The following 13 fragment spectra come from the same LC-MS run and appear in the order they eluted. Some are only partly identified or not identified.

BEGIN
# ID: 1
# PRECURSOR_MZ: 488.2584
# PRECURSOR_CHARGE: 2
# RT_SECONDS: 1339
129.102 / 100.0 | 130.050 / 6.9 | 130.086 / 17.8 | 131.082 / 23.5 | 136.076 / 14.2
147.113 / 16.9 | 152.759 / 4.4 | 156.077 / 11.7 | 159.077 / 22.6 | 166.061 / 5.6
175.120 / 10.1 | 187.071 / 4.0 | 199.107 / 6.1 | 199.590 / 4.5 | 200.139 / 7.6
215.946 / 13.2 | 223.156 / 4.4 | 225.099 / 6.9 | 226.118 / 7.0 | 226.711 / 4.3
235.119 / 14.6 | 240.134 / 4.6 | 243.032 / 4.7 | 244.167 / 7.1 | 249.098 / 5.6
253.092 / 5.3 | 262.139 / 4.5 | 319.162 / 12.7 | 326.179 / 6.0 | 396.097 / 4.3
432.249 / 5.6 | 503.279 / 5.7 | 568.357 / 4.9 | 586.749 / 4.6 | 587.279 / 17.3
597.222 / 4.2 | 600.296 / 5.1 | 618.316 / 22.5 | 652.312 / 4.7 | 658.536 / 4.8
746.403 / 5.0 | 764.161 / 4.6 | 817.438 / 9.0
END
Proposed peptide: SAAKDALGDK
Certainty: 0.99
Modified residues: none | Precursor error: -1.1 ppm | Share of listed intensity explained: 55% | Backbone bonds with an ion: 8 of 9 | Neutral mass: 974.502 Da | Specificity: one end was not made by the enzyme
Peak labels: y1-H2O at 129.102; a2 at 131.082; b2 at 159.077; y6 at 618.316; y1-NH3 at 130.086; y1 at 147.113; y3 at 319.162; y8 at 817.438; y5 at 503.279; y4 at 432.249; y6-H2O at 600.296; y7 at 746.403; y2 at 262.139

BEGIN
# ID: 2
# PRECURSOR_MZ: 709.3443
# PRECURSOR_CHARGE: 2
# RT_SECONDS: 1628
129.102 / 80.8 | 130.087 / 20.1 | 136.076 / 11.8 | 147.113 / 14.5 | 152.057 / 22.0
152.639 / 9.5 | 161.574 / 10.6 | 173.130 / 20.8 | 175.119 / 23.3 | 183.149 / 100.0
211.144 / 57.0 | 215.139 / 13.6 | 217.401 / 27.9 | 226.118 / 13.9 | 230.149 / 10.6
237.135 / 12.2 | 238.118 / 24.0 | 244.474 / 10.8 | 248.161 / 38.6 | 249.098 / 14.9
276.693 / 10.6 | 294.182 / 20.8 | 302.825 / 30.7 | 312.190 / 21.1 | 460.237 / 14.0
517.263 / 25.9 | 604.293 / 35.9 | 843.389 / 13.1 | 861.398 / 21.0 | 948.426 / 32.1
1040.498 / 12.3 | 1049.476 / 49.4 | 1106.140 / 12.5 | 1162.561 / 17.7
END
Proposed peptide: ASPLTSGAESGPDTK
Certainty: 0.99
Modified residues: none | Precursor error: +0.6 ppm | Share of listed intensity explained: 51% | Backbone bonds with an ion: 9 of 14 | Neutral mass: 1416.674 Da | Specificity: one end was not made by the enzyme
Peak labels: y1-H2O at 129.102; y11 at 1049.476; y2 at 248.161; y6 at 604.293; y10 at 948.426; y5 at 517.263; b3-H2O at 238.118; internal PLT at 312.190; y9 at 861.398; internal PLT-H2O at 294.182; y1-NH3 at 130.087; y12 at 1162.561; y1 at 147.113; y4 at 460.237; y9-H2O at 843.389; y2-H2O at 230.149

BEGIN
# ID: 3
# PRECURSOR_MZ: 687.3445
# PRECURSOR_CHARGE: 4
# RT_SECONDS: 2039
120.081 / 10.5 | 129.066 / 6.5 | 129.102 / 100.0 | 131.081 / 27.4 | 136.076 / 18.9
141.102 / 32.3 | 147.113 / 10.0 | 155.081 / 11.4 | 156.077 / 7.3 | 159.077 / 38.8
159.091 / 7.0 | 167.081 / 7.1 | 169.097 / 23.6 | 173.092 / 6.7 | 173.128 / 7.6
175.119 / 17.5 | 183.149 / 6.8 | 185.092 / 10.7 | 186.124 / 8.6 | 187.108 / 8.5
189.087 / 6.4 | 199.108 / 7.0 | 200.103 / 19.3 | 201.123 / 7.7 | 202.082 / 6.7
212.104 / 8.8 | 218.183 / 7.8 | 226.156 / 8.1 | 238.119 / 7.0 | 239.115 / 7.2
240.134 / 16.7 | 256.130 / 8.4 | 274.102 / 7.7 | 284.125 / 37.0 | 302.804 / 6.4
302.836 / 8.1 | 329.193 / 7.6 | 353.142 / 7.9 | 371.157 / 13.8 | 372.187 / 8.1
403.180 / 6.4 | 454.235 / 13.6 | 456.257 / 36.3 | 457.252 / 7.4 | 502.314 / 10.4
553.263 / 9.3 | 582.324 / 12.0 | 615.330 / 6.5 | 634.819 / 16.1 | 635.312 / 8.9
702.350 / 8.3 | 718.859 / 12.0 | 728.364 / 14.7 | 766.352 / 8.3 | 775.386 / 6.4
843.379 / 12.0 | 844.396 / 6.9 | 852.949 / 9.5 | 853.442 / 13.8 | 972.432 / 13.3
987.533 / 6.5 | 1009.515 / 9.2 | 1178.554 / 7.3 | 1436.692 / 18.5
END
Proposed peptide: ASPADSVTPLNEKPAPAKEDSNAPPSR
Certainty: 0.90
Modified residues: none | Precursor error: -2.9 ppm | Share of listed intensity explained: 39% | Backbone bonds with an ion: 10 of 26 | Neutral mass: 2745.349 Da | Specificity: one end was not made by the enzyme
Peak labels: b2 at 159.077; internal PAD at 284.125; y4 at 456.257; a2 at 131.081; y14 at 1436.692; y1 at 175.119; internal APA at 240.134; y12++ at 634.819; y7 at 728.364; internal SPAD at 371.157; y9 at 972.432; internal PLNEK at 582.324; y14++ at 718.859; y8 at 843.379; y19++ at 1009.515; b3 at 256.130; internal NEK at 372.187; internal ADS at 274.102; b3-H2O at 238.119; internal DSVT at 403.180

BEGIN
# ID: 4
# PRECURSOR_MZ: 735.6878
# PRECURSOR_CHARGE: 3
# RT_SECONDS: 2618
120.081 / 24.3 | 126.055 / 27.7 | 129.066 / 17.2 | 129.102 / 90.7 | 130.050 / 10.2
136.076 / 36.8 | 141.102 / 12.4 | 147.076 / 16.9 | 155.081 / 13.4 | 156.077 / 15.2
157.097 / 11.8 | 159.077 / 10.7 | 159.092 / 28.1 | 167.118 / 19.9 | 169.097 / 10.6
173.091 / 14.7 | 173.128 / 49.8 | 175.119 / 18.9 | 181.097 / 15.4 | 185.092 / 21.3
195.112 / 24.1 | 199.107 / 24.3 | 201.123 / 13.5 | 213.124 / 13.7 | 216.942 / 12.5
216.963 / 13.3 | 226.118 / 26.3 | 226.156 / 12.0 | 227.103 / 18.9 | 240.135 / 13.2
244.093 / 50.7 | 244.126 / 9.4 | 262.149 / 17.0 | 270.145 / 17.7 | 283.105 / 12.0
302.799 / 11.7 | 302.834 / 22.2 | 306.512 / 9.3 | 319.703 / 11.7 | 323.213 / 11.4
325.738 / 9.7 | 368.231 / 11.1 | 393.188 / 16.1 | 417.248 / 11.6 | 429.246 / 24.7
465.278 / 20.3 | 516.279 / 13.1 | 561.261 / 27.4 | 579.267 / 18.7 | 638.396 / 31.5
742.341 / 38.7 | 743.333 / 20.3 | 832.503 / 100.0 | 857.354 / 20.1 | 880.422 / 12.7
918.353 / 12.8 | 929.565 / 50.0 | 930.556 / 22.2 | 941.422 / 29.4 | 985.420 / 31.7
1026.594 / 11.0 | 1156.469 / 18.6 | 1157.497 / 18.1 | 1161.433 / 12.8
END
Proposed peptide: KWDDEEDSSSPPPPPPVVAR
Certainty: 0.90
Modified residues: none | Precursor error: +1.4 ppm | Share of listed intensity explained: 22% | Backbone bonds with an ion: 7 of 19 | Neutral mass: 2204.042 Da | Specificity: one end was not made by the enzyme
Peak labels: y8 at 832.503; y9 at 929.565; y6 at 638.396; imm(W) at 159.092; y9++ at 465.278; y1 at 175.119; b7 at 918.353; b10-H2O at 1161.433; y6++ at 319.703; y7++ at 368.231; y10 at 1026.594

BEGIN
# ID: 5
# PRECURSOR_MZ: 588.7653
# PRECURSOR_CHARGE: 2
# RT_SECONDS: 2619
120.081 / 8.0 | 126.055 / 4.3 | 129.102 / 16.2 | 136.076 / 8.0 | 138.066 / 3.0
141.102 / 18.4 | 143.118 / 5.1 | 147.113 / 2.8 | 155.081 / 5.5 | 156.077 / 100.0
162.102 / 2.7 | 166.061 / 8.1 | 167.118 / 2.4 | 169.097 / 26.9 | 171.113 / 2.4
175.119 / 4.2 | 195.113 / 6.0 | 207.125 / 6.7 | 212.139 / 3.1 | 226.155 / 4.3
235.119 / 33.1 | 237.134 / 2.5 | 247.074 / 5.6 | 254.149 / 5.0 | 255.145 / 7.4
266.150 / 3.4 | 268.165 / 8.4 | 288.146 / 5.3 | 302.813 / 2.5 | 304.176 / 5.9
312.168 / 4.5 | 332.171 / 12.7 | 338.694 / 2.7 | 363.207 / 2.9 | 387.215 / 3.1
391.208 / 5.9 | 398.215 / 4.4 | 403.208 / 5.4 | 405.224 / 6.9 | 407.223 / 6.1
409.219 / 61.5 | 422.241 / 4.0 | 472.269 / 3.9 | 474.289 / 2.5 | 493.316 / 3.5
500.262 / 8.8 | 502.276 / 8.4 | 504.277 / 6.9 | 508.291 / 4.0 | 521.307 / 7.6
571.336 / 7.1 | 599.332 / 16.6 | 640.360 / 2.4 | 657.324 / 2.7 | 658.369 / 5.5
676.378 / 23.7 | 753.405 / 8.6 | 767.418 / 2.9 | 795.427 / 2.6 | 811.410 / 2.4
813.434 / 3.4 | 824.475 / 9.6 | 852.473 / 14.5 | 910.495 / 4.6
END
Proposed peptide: unassigned
Neutral mass: 1175.516 Da

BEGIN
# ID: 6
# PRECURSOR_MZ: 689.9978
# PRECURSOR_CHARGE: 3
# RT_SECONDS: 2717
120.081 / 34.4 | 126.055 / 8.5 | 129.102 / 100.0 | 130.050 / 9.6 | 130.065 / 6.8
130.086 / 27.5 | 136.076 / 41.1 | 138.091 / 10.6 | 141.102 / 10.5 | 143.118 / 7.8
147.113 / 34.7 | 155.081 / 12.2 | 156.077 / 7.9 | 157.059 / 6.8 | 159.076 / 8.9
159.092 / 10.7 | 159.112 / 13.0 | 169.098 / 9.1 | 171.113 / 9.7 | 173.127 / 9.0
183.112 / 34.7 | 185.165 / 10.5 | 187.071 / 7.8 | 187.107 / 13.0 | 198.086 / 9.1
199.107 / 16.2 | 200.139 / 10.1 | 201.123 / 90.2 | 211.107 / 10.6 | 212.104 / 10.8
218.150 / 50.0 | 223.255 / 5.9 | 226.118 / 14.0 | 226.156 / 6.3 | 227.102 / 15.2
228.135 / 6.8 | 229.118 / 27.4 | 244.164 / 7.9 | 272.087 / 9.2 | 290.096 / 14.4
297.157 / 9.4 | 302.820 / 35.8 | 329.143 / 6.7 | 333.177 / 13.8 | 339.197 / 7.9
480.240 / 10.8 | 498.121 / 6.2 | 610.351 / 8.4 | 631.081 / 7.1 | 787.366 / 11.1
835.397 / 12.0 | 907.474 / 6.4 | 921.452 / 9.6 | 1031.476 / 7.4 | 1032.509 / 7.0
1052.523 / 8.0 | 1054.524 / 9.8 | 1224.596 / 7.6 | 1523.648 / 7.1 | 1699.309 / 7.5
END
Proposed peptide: EVVSSDLNGDERSSIFDAK
Certainty: 0.90
Modified residues: none | Precursor error: -2.0 ppm | Share of listed intensity explained: 46% | Backbone bonds with an ion: 6 of 18 | Neutral mass: 2066.972 Da | Specificity: one end was not made by the enzyme
Peak labels: y1-H2O at 129.102; a2 at 201.123; y2 at 218.150; y1 at 147.113; imm(F) at 120.081; y1-NH3 at 130.086; b2 at 229.118; internal SSD at 290.096; y3 at 333.177; y4 at 480.240; b2-H2O at 211.107; y2-H2O at 200.139; internal SSD-H2O at 272.087; y11 at 1224.596

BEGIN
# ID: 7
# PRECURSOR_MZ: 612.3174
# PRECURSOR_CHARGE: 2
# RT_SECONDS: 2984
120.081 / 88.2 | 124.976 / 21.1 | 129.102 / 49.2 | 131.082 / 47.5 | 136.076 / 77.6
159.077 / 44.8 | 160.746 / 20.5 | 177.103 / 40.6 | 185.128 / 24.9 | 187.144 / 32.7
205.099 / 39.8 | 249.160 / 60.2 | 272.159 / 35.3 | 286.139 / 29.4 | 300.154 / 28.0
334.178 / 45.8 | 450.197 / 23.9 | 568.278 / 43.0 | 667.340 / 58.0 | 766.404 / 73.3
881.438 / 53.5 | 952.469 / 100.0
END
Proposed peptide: SAIADVVTREY
Certainty: 0.99
Modified residues: none | Precursor error: +0.7 ppm | Share of listed intensity explained: 66% | Backbone bonds with an ion: 6 of 10 | Neutral mass: 1222.620 Da | Specificity: one end was not made by the enzyme
Peak labels: y8 at 952.469; imm(Y) at 136.076; y6 at 766.404; y5 at 667.340; y7 at 881.438; a2 at 131.082; y5++ at 334.178; b2 at 159.077; y4 at 568.278; b3 at 272.159; internal ADV at 286.139; internal IAD at 300.154; internal AI at 185.128; y3-NH3 at 450.197

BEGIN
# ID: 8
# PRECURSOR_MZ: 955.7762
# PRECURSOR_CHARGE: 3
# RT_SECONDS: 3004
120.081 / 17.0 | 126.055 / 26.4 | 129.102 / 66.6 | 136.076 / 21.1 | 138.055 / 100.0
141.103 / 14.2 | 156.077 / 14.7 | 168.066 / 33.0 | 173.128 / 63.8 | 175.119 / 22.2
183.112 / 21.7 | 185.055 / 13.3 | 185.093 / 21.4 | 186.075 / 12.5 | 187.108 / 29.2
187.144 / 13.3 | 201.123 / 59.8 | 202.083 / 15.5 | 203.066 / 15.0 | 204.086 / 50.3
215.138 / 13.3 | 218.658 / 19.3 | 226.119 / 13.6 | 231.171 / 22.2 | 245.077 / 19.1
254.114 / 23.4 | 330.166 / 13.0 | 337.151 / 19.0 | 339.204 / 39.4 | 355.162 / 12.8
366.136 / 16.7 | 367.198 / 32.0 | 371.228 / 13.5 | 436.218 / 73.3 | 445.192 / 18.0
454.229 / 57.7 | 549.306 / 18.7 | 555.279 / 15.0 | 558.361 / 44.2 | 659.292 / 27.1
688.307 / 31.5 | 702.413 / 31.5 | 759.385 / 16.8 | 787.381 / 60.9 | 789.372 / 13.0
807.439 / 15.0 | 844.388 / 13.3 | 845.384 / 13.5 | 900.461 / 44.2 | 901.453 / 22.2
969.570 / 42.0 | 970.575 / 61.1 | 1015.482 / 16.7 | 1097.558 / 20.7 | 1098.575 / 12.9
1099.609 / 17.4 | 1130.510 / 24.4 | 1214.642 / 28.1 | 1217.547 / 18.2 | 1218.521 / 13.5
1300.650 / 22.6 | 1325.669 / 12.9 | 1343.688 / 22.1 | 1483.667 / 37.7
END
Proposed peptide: KLEDSDVIDDSNSPSSTVTEENNASIV
Certainty: 0.90
Modified residues: none | Precursor error: +0.7 ppm | Share of listed intensity explained: 16% | Backbone bonds with an ion: 9 of 26 | Neutral mass: 2864.307 Da | Specificity: one end was not made by the enzyme
Peak labels: b7 at 787.381; b8 at 900.461; b6 at 688.307; b10 at 1130.510; y2 at 231.171; b11 at 1217.547; a7 at 759.385; b9 at 1015.482; b5-H2O at 555.279; b3 at 371.228; b16++ at 845.384

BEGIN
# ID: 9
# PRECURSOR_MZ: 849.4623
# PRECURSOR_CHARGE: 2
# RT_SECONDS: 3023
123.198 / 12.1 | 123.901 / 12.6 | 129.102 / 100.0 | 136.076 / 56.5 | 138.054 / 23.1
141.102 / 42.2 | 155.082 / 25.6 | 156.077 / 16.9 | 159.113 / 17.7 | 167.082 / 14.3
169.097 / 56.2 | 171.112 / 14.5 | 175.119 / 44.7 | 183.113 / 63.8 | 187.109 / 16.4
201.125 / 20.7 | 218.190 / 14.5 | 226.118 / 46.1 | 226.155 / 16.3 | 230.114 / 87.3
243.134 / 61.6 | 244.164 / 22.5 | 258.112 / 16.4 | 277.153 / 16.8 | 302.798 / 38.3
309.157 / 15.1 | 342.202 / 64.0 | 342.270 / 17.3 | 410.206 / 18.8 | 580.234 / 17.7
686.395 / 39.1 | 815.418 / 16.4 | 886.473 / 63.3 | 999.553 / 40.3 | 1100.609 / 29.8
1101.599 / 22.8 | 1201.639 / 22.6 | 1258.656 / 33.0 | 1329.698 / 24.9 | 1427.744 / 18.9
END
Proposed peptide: VTAPAGTTLAEANNVLR
Certainty: 0.99
Modified residues: none | Precursor error: -0.4 ppm | Share of listed intensity explained: 41% | Backbone bonds with an ion: 9 of 16 | Neutral mass: 1696.910 Da | Specificity: one end was not made by the enzyme
Peak labels: internal AGT at 230.114; b2-H2O at 183.113; y8 at 886.473; internal PAG at 226.118; y1 at 175.119; y9 at 999.553; y6 at 686.395; y12 at 1258.656; y10 at 1100.609; y13 at 1329.698; y11 at 1201.639; a3 at 244.164; b2 at 201.125

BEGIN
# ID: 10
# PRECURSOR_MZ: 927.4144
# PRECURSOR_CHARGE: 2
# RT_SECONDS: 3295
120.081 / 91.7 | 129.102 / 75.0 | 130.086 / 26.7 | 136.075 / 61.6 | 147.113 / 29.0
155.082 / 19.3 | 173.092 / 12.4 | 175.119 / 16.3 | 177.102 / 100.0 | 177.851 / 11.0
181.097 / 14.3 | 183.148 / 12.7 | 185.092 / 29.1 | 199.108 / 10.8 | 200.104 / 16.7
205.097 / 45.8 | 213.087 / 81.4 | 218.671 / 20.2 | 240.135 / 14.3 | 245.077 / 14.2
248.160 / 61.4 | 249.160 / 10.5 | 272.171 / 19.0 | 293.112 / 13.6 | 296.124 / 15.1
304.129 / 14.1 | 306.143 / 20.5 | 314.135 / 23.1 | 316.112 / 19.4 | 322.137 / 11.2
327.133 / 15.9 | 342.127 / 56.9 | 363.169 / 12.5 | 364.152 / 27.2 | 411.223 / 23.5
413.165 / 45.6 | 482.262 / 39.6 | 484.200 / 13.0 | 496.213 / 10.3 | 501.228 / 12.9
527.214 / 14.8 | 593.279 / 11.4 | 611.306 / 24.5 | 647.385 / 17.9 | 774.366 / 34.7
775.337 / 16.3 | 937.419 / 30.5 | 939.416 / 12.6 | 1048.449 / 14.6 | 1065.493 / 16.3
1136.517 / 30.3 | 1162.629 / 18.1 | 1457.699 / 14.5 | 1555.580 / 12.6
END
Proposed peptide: GFTPDEAAQYYEAYTK
Certainty: 0.99
Modified residues: none | Precursor error: -0.7 ppm | Share of listed intensity explained: 79% | Backbone bonds with an ion: 11 of 15 | Neutral mass: 1852.814 Da | Specificity: one end was not made by the enzyme
Peak labels: a2 at 177.102; imm(F) at 120.081; internal PD at 213.087; y1-H2O at 129.102; imm(Y) at 136.075; y2 at 248.160; internal PDE at 342.127; b2 at 205.097; internal PDEA at 413.165; y4 at 482.262; y6 at 774.366; y7 at 937.419; y9 at 1136.517; internal PD-CO at 185.092; y1 at 147.113; internal YEA at 364.152; y1-NH3 at 130.086; y5 at 611.306; y3 at 411.223; internal TPD at 314.135; b3 at 306.143; internal DEA at 316.112; internal AQ at 200.104; y8 at 1065.493; internal YY at 327.133; internal TPD-H2O at 296.124; internal YYEA at 527.214; y8-NH3 at 1048.449; internal TP-H2O at 181.097; internal DE at 245.077; internal YE at 293.112; internal PDEAA at 484.200; internal TP at 199.108

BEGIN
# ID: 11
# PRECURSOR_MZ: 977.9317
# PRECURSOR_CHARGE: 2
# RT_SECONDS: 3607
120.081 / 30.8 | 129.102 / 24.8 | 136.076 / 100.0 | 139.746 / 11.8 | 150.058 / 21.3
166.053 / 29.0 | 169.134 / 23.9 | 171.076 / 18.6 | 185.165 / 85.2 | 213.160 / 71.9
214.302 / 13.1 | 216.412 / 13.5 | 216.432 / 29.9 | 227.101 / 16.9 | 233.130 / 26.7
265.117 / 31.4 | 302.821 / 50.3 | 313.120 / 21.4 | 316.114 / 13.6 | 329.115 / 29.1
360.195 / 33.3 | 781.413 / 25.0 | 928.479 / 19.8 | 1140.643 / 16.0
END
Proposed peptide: LVM[Oxidation]LSDWDHLTGEEYM
Certainty: 0.70
Neutral mass: 1953.849 Da
Peak labels: imm(Y) at 136.076; a2 at 185.165; b2 at 213.160; b3 at 360.195; y2 at 313.120; y1 at 150.058; internal GEE at 316.114

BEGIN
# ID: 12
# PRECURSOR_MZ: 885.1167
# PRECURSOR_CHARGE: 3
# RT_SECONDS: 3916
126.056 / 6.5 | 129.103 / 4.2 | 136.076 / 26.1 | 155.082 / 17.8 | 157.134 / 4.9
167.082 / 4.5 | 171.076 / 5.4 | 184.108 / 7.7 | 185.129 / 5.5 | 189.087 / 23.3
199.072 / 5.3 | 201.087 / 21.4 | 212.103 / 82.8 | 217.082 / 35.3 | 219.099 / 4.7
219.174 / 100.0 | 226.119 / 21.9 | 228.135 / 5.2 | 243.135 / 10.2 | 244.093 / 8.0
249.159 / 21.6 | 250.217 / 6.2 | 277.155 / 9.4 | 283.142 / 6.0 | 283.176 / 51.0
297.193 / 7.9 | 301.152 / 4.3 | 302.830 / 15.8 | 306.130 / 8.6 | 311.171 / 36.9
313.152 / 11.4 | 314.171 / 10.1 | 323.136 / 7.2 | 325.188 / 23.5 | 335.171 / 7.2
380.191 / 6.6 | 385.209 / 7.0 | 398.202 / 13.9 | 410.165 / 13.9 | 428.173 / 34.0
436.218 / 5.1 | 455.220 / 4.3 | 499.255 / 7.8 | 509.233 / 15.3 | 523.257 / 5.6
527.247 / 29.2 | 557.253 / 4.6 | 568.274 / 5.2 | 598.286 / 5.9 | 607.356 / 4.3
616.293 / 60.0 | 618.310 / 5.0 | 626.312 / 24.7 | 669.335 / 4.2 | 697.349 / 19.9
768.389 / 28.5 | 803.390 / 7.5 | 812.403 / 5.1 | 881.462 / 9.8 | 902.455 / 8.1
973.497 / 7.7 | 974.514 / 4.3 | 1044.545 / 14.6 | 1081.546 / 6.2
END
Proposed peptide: YLPQSDVVAAIEALNEPNIPGGVSEA
Certainty: 0.90
Modified residues: none | Precursor error: -0.0 ppm | Share of listed intensity explained: 20% | Backbone bonds with an ion: 8 of 25 | Neutral mass: 2652.328 Da | Specificity: one end was not made by the enzyme
Peak labels: y7 at 616.293; imm(Y) at 136.076; a2 at 249.159; y2-H2O at 201.087; b10 at 1044.545; b2 at 277.155; y3 at 306.130; b8 at 902.455; b9 at 973.497; b7 at 803.390; y7-H2O at 598.286; y2 at 219.099

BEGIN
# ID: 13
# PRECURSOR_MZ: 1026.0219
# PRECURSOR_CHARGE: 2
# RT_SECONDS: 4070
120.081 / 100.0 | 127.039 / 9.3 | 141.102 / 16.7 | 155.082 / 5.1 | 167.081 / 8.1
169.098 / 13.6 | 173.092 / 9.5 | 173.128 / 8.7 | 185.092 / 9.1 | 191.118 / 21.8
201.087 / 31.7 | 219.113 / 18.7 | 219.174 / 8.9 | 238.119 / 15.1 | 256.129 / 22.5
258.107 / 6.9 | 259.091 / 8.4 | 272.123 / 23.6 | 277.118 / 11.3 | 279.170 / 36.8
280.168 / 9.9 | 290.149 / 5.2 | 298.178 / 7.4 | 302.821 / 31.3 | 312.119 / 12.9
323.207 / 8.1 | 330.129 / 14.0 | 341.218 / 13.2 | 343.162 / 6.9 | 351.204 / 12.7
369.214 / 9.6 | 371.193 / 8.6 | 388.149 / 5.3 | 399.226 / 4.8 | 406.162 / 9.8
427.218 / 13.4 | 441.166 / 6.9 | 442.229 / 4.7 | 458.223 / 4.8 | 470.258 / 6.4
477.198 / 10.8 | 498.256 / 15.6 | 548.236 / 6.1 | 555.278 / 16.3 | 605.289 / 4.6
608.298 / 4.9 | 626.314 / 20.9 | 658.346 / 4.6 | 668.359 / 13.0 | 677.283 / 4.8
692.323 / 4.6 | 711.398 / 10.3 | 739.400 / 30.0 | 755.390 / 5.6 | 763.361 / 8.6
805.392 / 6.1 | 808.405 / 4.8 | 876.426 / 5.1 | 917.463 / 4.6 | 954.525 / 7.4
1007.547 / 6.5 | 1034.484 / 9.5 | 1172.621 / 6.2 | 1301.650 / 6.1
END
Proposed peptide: APSIEQISKAFEEAEAAFL
Certainty: 0.99
Modified residues: none | Precursor error: +1.6 ppm | Share of listed intensity explained: 78% | Backbone bonds with an ion: 9 of 18 | Neutral mass: 2050.029 Da | Specificity: one end was not made by the enzyme
Peak labels: imm(F) at 120.081; y2 at 279.170; internal EA at 201.087; b7 at 739.400; internal AEA at 272.123; b3 at 256.129; internal AF-CO at 191.118; b6 at 626.314; internal AF at 219.113; a2 at 141.102; internal PSIEQ at 555.278; b5 at 498.256; b3-H2O at 238.119; internal EEA at 330.129; b2 at 169.098; internal PSIE at 427.218; a4 at 341.218; internal PSIEQI at 668.359; internal EEA-H2O at 312.119; b4-H2O at 351.204; internal FE at 277.118; internal AFEE at 477.198; internal PSI-H2O at 280.168; internal FEE at 406.162; b4 at 369.214; internal EA-CO at 173.092; internal PS at 185.092; internal IEQ at 371.193; internal EE at 259.091; internal PS-H2O at 167.081; b9 at 954.525; internal PSI at 298.178; internal EQ at 258.107; internal AEAA at 343.162; b10-H2O at 1007.547; a5 at 470.258; b11 at 1172.621; internal FEE-H2O at 388.149; internal AAF at 290.149; b6-H2O at 608.298; internal SIEQ at 458.223

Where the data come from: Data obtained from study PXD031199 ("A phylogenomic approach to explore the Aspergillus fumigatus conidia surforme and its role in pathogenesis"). Conditions of this sample: material: conidial surface peptides (trypsin shaving); medium: potato dextrose agar. The peptides come from proteins digested with trypsin. Instrument = Q Exactive HF.